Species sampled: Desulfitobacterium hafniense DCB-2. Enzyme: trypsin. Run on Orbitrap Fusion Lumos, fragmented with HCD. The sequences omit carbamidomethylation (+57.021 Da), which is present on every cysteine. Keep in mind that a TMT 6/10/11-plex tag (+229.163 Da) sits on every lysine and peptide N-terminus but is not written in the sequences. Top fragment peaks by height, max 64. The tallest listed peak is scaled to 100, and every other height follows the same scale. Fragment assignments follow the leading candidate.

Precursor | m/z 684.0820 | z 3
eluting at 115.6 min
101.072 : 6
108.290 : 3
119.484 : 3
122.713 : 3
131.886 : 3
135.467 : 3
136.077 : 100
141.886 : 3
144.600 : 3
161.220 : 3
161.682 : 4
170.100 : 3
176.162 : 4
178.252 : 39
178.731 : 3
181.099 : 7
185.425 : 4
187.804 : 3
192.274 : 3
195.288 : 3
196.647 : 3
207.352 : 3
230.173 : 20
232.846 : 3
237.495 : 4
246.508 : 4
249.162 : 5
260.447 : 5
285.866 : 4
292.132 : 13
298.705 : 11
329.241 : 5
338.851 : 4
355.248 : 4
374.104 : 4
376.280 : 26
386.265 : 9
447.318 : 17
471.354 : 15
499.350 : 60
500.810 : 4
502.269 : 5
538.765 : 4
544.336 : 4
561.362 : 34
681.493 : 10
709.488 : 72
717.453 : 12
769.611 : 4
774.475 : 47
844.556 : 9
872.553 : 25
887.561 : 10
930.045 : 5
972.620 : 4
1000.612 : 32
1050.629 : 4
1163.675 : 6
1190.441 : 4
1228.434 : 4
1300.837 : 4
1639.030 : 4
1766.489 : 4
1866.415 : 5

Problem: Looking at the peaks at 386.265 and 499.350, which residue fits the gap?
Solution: The residue mass of leucine or isoleucine (L/I) is 113.084, which matches the gap of 113.085.

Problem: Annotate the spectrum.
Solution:
ion	m/z
immonium Q	101.072
immonium Y	136.077
cleaved tag	230.173
internal-YQ	292.132
b1	329.241
y1	376.280
b2	386.265
y2	447.318
a3	471.354
b3	499.350
internal-PLYQ	502.269
y3-NH3	544.336
y3	561.362
a5	681.493
b5	709.488
y5	717.453
y6	774.475
a6	844.556
b6	872.553
y7	887.561
a7	972.620
b7	1000.612
y8	1050.629
b8	1163.675

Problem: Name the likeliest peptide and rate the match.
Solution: VGLPLYQYLGGVNAK
P(correct): 99%